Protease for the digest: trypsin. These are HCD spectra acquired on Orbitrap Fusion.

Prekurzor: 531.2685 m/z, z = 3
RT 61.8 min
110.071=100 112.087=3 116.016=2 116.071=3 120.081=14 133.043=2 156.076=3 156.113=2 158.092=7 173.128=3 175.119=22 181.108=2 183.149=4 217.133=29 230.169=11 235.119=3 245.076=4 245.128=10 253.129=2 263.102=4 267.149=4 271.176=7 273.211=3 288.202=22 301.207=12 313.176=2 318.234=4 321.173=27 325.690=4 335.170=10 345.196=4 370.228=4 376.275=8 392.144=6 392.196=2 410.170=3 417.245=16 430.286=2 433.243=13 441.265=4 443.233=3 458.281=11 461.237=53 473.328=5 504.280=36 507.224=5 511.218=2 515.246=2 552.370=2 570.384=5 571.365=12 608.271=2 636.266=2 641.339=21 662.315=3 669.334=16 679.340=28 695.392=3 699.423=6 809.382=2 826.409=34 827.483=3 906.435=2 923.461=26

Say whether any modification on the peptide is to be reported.
Yes. What should be reported: a TMT 6/10/11-plex tag on the N-terminus and carbamidomethylation on C2.

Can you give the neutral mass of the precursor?
1590.784 Da, the result of (m/z minus 1.00728) times 3.

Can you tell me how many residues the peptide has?
Peptide length = 11 residues.

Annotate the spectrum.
{"175.12": "y1", "288.20": "y2", "417.25": "y3", "679.34": "y5", "826.41": "y6", "923.46": "y7", "301.21": "b1", "461.24": "b2", "669.33": "b4", "335.17": "b4^2+", "158.09": "y1-17", "271.18": "y2-17", "515.25": "y4-17", "662.32": "y5-17", "809.38": "y6-17", "906.44": "y7-17", "273.21": "a1", "433.24": "a2", "504.28": "a3", "641.34": "a4", "217.13": "int. PF-28", "235.12": "int. HP", "245.08": "int. DE", "245.13": "int. PF", "263.10": "int. FD", "392.14": "int. FDE", "392.20": "int. PFF", "410.17": "int. FFD", "507.22": "int. PFFD", "636.27": "int. PFFDE", "110.07": "immonium H", "112.09": "immonium R-17", "120.08": "immonium F", "133.04": "immonium C(cam)", "230.17": "intact tag"}

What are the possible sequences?
(tmt)-AC(cam)AHPFFDELR (99%)

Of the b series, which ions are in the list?
b1, b2 and b4.

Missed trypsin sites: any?
Zero missed sites.